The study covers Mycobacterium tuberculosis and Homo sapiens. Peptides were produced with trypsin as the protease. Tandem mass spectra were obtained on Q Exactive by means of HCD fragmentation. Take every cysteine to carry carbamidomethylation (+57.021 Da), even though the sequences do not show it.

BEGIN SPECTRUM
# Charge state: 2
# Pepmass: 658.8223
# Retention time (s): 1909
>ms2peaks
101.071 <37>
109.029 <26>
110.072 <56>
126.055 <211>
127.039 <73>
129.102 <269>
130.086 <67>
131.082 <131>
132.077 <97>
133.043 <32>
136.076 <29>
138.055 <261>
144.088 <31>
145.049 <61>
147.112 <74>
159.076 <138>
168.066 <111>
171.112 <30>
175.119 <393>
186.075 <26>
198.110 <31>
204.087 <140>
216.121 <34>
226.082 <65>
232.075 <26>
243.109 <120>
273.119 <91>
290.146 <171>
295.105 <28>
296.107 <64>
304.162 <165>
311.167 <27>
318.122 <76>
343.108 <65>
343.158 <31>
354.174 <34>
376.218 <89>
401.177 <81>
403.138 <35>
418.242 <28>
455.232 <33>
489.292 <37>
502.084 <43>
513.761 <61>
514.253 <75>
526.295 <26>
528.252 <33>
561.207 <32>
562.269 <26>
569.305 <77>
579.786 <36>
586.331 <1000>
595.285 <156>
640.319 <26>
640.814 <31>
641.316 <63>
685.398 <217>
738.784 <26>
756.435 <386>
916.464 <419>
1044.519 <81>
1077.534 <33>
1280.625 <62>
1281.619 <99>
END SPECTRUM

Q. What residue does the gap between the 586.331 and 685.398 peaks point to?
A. A difference of 99.067 is observed; it matches valine (V), residue mass 99.068.

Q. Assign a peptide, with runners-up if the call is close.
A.
1) SANQCAVPAKDR | 99%

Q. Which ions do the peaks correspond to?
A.
175.119,y1
290.146,y2
418.242,y3
586.331,y5
685.398,y6
756.435,y7
916.464,y8
1044.519,y9
579.786,y10²⁺
159.076,b2
273.119,b3
401.177,b4
561.207,b5
514.253,b10²⁺
569.305,y5-NH3
513.761,y9-H2O²⁺
131.082,a2
171.112,int AV
232.075,int CA
243.109,int NQ
403.138,int NQC
101.071,imm(Q)
133.043,imm(C(cam))

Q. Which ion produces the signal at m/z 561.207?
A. Peak m/z 561.207 -> b5: the first 5 residues (SANQC), charge 1+.

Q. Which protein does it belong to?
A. Trefoil factor 3 (TFF3, Q07654, Homo sapiens), residues 28 to 39.